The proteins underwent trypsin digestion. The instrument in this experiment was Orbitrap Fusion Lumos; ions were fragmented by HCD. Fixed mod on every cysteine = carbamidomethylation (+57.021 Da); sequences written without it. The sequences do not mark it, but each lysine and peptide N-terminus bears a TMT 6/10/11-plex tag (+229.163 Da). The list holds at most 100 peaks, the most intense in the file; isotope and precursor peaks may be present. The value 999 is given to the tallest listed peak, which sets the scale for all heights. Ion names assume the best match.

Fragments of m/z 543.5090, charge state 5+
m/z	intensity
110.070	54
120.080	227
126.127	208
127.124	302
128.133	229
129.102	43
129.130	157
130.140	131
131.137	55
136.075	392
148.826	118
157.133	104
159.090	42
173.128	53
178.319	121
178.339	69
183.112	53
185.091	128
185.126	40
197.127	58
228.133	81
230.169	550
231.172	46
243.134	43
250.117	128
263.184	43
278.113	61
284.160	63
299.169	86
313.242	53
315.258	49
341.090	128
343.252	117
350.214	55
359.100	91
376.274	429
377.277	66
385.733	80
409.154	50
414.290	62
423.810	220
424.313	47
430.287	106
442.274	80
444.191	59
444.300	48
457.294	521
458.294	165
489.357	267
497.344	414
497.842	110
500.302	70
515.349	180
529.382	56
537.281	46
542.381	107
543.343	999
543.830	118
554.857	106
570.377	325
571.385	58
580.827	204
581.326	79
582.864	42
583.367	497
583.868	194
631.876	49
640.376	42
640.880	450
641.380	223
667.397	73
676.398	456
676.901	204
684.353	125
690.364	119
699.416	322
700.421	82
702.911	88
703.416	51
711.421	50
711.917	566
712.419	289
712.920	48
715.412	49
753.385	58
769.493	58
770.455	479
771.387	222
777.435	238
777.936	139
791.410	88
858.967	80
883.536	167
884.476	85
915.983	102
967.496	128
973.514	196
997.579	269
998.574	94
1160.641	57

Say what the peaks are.
y1 (376.27); y2 (489.36); y3²⁺ (423.81); y4²⁺ (497.34); y5²⁺ (554.86); y6²⁺ (583.37); y7²⁺ (640.88); y8²⁺ (676.40); y9²⁺ (711.92); y10²⁺ (777.44); y11²⁺ (858.97); y12²⁺ (915.98); b1 (343.25); b2 (457.29); b3 (570.38); b4 (699.42); b5 (770.46); b6 (883.54); b7 (997.58); b8 (1160.64); y7-H2O²⁺ (631.88); y8-H2O²⁺ (667.40); y9-H2O²⁺ (702.91); a1 (315.26); int AI-CO (157.13); int AI (185.13); int NL (228.13); int LE (243.13); int NY-CO (250.12); int NY (278.11); int AIN (299.17); int NYM (409.15); immonium F (120.08); immonium Y (136.08); cleaved tag (230.17); reporter (126.13); reporter (127.12); reporter (128.13); reporter (129.13); reporter (130.14); reporter (131.14); cleaved tag iso1 (231.17); y1 iso1 (377.28); y3²⁺ iso1 (424.31); b2 iso1 (458.29); y4²⁺ iso1 (497.84); b3 iso1 (571.39); y6²⁺ iso1 (583.87); y7²⁺ iso1 (641.38); y8²⁺ iso1 (676.90); b4 iso1 (700.42); y9-H2O²⁺ iso1 (703.42); y9²⁺ iso1 (712.42); y9²⁺ iso2 (712.92); y10²⁺ iso1 (777.94); b7 iso1 (998.57)

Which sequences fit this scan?
LNLEAINYMAADGDFKIK
Confidence in the match: very strong
Could also be: none in contention

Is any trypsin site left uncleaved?
1 missed, following K16.

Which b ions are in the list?
b1, b2, b3, b4, b5, b6, b7 and b8.

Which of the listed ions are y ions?
y1, y2, y3, y4, y5, y6, y7, y8, y9, y10, y11 and y12.